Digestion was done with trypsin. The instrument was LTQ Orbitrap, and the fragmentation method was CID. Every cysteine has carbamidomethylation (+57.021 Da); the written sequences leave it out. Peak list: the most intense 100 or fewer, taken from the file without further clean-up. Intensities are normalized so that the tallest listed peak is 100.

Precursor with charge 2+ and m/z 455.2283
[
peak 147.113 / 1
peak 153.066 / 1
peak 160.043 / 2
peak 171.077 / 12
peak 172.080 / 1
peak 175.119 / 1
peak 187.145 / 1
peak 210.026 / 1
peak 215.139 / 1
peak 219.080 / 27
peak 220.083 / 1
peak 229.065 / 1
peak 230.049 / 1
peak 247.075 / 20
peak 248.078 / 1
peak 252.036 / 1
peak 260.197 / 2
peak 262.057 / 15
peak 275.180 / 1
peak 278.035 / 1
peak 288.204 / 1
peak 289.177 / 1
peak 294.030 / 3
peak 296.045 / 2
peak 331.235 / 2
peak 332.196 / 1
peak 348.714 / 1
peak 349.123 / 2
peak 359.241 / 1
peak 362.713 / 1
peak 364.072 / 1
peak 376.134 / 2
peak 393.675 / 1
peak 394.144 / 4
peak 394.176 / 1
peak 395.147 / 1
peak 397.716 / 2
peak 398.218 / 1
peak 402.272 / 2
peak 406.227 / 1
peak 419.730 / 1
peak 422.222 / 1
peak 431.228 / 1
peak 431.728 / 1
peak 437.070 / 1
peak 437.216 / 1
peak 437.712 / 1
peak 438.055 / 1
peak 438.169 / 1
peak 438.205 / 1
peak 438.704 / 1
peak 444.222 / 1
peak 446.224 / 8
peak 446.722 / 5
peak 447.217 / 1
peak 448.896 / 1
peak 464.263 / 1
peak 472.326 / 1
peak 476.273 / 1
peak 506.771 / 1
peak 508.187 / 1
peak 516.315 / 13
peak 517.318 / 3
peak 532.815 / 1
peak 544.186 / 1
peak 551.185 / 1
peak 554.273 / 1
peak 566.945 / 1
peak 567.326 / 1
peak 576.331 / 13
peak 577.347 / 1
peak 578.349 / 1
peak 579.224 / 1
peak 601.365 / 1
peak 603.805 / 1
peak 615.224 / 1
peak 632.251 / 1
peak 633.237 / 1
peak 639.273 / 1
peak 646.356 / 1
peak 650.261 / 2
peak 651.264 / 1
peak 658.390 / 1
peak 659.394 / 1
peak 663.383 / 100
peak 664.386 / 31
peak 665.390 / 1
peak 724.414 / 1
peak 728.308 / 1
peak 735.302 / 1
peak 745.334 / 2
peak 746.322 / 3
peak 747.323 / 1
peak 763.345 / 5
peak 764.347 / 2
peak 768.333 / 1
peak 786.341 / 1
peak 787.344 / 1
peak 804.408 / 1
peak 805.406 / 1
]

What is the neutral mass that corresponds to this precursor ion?
Mass (neutral) 908.442 Da, computed as (m/z − 1.00728) × 2.

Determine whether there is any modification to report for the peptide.
Modifications to report: none.

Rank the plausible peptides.
1) DMFNAAIK [almost certain, 99%]

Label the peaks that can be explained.
663.383 -> y6; 664.386 -> y6 isotope; 219.080 -> a2; 247.075 -> b2; 516.315 -> y5; 446.224 -> precursor-H2O 2+; 763.345 -> b7; 446.722 -> precursor-H2O 2+ isotope; 394.144 -> b3; 517.318 -> y5 isotope; 746.322 -> b7-NH3; 650.261 -> b6; 397.716 -> y7 2+; 402.272 -> y4; 745.334 -> b7-H2O; 260.197 -> y2; 764.347 -> b7 isotope; 331.235 -> y3; 376.134 -> b3-H2O; 220.083 -> a2 isotope; 229.065 -> b2-H2O; 579.224 -> b5; 147.113 -> y1; 248.078 -> b2 isotope; 651.264 -> b6 isotope; 747.323 -> b7-NH3 isotope; 508.187 -> b4; 633.237 -> b6-NH3; 332.196 -> y6 2+; 398.218 -> y7 2+ isotope; 646.356 -> y6-NH3; 632.251 -> b6-H2O; 665.390 -> y6 2nd isotope; 395.147 -> b3 isotope

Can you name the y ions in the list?
y1, y2, y3, y4, y5, y6 and y7.

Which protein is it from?
Phosphoribosylformylglycinamidine synthase subunit PurQ (purQ, P65904), residues 16 to 23.